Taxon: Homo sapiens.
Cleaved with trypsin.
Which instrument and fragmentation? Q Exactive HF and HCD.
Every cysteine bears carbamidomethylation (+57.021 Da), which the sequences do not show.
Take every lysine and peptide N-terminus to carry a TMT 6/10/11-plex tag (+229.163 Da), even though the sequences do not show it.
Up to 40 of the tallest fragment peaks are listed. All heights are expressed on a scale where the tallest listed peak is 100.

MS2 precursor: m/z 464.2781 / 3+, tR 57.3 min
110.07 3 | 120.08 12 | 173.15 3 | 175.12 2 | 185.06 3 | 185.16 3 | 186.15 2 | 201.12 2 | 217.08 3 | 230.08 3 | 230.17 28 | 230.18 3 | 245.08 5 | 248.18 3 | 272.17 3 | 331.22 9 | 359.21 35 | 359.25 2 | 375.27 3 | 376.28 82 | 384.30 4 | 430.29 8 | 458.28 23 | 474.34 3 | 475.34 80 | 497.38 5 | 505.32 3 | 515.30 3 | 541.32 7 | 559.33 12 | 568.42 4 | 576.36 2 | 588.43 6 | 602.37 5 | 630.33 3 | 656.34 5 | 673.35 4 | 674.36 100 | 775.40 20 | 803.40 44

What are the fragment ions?
376.28 = y1 +K; 475.34 = y2 +V; 588.43 = y3 +I; 359.21 = b1 +E; 458.28 = b2 +V; 559.33 = b3 +T; 674.36 = b4 +D; 803.40 = b5 +E; 359.25 = y1-NH3; 541.32 = b3-H2O; 656.34 = b4-H2O; 331.22 = a1; 430.29 = a2; 775.40 = a5; 201.12 = int(VT); 217.08 = int(TD); 245.08 = int(DE); 230.17 = whole tag

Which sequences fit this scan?
EVTDEIVK (confidence 99%)

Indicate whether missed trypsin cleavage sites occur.
Count: 0.

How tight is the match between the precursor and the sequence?
The computed m/z is 464.2780; the error is therefore +0.3 ppm.

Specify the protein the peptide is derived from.
Tryptophan--tRNA ligase, cytoplasmic (WARS1, P23381), residues 451 to 458.

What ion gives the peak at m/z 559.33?
m/z 559.33: b3, the first 3 residues (EVT), charge 1+.